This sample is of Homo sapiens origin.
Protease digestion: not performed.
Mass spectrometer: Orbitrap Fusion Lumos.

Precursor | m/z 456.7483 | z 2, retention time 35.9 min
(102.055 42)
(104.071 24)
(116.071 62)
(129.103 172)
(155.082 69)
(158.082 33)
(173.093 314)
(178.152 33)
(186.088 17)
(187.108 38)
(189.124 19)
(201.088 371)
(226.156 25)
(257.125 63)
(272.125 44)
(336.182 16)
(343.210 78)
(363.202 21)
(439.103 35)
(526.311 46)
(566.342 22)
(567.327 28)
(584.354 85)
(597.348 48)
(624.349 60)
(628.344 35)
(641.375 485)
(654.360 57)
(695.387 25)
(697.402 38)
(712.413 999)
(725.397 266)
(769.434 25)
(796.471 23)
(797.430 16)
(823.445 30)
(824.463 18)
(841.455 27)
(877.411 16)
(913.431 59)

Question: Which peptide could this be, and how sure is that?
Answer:
1. AEAGPRKSP (prob. 99%)

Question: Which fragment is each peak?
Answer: 116.071 y1; 584.354 y5; 641.375 y6; 712.413 y7; 841.455 y8; 201.088 b2; 272.125 b3; 797.430 b8; 566.342 y5-H2O; 567.327 y5-NH3; 624.349 y6-NH3; 695.387 y7-NH3; 823.445 y8-H2O; 173.093 a2; 769.434 a8; 155.082 int. GP; 102.055 imm. E

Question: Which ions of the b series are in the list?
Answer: b2, b3 and b8.

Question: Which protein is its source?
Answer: Pericentrin (PCNT, O95613), residues 2207 to 2215.